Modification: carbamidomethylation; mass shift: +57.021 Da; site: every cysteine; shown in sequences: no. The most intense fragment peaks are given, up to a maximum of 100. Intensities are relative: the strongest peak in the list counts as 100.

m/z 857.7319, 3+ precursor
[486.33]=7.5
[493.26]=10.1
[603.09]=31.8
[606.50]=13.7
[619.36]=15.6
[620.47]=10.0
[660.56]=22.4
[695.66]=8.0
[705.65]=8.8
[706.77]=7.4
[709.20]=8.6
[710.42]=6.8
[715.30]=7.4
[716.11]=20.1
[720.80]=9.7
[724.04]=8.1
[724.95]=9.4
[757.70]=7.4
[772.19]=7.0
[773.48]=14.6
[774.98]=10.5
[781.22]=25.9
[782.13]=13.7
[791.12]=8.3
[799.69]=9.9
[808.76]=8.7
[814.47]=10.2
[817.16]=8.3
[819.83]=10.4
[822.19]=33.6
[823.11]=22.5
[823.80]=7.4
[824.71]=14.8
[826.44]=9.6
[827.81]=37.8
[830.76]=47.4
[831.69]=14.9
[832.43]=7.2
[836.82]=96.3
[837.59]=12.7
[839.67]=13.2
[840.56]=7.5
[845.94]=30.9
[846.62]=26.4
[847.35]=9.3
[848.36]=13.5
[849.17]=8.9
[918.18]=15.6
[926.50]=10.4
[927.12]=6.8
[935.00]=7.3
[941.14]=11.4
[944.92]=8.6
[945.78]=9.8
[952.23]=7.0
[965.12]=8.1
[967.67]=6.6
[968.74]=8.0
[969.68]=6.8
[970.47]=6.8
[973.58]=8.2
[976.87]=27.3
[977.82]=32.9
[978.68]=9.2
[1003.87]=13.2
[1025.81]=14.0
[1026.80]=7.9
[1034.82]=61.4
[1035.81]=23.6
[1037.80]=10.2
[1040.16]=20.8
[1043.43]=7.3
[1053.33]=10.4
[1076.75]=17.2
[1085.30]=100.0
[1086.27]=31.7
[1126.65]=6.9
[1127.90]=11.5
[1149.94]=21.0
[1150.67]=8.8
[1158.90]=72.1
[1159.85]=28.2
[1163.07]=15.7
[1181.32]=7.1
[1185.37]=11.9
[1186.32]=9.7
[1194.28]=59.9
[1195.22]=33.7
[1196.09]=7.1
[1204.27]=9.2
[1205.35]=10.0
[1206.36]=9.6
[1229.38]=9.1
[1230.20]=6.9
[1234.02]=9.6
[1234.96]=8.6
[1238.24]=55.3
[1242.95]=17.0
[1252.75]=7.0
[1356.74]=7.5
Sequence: PSAFTDTQYLQDTM[+15.9949]NHVLSCVK
Match confidence: 99%
Modified residues: oxidation on M14; Calculated mass: 2570.1781 Da; Intensity explained: 30%; Cleavages seen: 12 of 21; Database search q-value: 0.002; Observed mass: 2570.174 Da
Assignments:
- 493.26: y4
- 606.50: y5
- 603.09: y10 2+
- 660.56: y11 2+
- 781.22: y13 2+
- 926.50: y15 2+
- 976.87: y16 2+
- 1034.82: y17 2+
- 1085.30: y18 2+
- 1158.90: y19 2+
- 1194.28: y20 2+
- 619.36: b6
- 848.36: b8
- 1252.75: b11
- 1040.16: b18 2+
- 715.30: y12-H2O 2+
- 486.33: b5-H2O
- 849.17: b8 isotope

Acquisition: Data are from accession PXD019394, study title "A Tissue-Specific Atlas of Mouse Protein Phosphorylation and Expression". The sample derives from Mus musculus. Sample conditions: run type: fraction series; material: brain; extract: whole proteome, in-gel tryptic digest; fraction: 2. Protease used: trypsin. Instrument: LTQ Orbitrap; fragmentation: CID. The fragment scans are low resolution (about ±0.5 m/z).